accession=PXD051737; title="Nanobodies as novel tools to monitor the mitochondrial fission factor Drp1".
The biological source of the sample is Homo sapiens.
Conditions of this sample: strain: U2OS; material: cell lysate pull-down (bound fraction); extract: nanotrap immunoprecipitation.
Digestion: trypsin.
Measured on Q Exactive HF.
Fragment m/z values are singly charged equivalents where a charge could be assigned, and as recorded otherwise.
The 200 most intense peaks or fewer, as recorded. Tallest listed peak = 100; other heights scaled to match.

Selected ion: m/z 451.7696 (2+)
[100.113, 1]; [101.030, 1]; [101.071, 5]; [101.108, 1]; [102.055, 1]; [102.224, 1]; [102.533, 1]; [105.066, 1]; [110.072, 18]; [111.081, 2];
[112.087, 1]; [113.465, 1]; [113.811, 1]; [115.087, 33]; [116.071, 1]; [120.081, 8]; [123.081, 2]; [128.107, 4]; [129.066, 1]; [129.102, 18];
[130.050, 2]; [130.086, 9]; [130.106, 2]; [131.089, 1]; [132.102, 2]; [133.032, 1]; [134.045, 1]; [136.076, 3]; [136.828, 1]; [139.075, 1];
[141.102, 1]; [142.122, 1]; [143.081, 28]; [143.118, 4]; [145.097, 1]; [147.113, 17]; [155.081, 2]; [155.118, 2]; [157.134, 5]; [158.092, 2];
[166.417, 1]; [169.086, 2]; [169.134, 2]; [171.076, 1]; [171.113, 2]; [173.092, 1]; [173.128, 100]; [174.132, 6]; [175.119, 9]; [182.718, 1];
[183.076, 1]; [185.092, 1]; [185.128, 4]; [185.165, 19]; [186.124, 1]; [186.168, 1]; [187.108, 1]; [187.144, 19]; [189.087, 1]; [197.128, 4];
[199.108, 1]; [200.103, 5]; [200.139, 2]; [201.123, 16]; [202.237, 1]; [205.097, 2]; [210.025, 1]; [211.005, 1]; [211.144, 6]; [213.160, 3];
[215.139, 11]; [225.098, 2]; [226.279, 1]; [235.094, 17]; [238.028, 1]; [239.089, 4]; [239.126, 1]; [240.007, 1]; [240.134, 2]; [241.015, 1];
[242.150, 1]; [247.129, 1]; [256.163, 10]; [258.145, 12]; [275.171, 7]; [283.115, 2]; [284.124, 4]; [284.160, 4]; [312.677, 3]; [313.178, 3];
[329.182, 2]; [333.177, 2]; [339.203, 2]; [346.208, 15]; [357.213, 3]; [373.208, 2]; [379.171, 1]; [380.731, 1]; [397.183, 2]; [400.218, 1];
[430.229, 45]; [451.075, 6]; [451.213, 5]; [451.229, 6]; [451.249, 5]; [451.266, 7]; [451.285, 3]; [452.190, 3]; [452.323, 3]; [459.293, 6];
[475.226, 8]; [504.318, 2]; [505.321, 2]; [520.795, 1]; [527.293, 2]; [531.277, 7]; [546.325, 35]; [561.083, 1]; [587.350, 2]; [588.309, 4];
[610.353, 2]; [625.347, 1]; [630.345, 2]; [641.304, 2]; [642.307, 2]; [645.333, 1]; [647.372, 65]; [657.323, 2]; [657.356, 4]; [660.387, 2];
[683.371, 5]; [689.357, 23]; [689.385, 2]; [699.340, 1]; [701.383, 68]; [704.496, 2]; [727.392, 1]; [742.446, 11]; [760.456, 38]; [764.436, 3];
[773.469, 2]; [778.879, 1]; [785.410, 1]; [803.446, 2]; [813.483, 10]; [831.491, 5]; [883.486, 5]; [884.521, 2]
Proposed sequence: AALTSIAQK [near certain]
Elemental formula: C39H71N11O13 | Share of listed intensity explained: 37% | Bond coverage: 8 of 8 | Source protein: Cytosolic Fe-S cluster assembly factor NUBP2 (NUBP2, Q9Y5Y2) | Neutral mass: 901.525 Da | Residues whose order the peaks leave open: none
Ion assignments: imm Q = 101.071, imm K = 101.108, a2 = 115.087, y1-18 = 129.102, y1-17 = 130.086, y1-18 isotope = 130.106, y1-17 isotope = 131.089, b2 = 143.081, y1 = 147.113, b3 = 256.163, y2-17 = 258.145, y2 = 275.171, y3-17 = 329.182, b4-18 = 339.203, y3 = 346.208, b4 = 357.213, int(ALTS) = 373.208, y7^2 = 380.731, int(SIAQ) = 400.218, y4 = 459.293, y5 = 546.325, b7-18 = 610.353, y6-17 = 630.345, y6 = 647.372, y7-18 = 742.446, y7 = 760.456, y8-18 = 813.483, y8 = 831.491